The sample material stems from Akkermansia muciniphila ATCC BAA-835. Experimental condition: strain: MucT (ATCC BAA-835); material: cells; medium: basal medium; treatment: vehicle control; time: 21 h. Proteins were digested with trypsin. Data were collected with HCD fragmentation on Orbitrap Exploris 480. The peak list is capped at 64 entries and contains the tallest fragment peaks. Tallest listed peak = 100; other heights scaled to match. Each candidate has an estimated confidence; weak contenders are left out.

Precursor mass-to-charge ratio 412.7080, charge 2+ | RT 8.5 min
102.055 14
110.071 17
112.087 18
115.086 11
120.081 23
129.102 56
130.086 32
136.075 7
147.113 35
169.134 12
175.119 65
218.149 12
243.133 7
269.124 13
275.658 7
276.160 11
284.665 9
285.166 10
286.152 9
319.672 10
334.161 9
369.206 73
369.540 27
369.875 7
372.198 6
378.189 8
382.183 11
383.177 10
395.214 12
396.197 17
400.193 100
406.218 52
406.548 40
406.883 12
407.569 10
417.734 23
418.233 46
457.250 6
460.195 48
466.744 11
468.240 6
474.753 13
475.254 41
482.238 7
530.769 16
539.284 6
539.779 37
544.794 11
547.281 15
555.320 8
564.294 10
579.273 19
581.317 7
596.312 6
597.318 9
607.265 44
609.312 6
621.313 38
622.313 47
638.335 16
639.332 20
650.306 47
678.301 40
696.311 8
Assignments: 147.113 is y1 +K, 218.149 is y2 +A, 460.195 is b4, 607.265 is b5 +F, 678.301 is b6 +A, 129.102 is y1-H2O, 130.086 is y1-NH3, 547.281 is y5-H2O, 579.273 is a5, 650.306 is a6, 102.055 is Imm-E, 112.087 is Imm-R-NH3, 120.081 is Imm-F
ID: RCAEFAK (75%); another sequence or form (25%)
Probable co-eluting peptide: ERNPVGSYRR, 3+, precursor 411.89. Ions: 175.119 is y1, 286.152 is b2, 400.193 is b3, 581.317 is y4, 596.312 is b5, 638.335 is y5